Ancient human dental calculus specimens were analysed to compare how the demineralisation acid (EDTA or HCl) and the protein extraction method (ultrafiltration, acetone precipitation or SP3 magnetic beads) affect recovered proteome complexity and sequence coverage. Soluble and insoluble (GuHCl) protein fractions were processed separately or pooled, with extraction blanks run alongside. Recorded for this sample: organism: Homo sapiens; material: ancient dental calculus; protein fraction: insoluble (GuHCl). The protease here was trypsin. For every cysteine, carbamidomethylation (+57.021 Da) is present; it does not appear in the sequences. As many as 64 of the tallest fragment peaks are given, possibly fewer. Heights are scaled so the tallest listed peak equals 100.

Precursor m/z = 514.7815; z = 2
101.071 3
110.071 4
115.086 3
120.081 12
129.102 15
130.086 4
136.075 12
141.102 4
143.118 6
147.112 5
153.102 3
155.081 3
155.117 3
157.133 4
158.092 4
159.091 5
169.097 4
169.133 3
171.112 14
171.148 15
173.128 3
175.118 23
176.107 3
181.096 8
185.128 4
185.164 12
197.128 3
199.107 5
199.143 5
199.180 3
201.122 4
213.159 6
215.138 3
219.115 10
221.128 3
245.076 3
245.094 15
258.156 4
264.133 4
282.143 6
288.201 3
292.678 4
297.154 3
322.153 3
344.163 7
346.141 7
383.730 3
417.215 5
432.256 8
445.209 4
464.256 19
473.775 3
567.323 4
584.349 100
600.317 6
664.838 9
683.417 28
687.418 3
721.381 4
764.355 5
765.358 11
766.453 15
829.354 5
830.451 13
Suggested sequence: TPM[Oxidation]VPAQLR
Posterior probability: 99%
Chemical formula: C44H77N13O13S; Theoretical neutral mass: 1027.5485 Da; Share of listed intensity explained: 60%; Bonds covered: 6 of 8; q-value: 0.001; Measured neutral mass: 1027.548 Da; Residues whose order the peaks leave open: P5-Q7
Ion assignments: 584.349: y5+; 683.417: y6+; 175.118: y1+; 464.256: y8++; 245.094: int(PM[Oxidation]); 766.453: y7-CH4SO+; 171.112: a2+; 830.451: y7+; 181.096: b2-H2O+; 432.256: y8-CH4SO++; 344.163: int(PM[Oxidation]V); 346.141: b3+; 282.143: b3-CH4SO+; 417.215: a4+; 199.107: b2+; 567.323: y5-NH3+; 292.678: y5++; 169.097: int(PA); 141.102: int(PA-CO); 445.209: b4+; 158.092: y1-NH3+; 197.128: int(VP); 169.133: int(VP-CO); 297.154: int(PAQ); 288.201: y2+; 101.071: immonium Q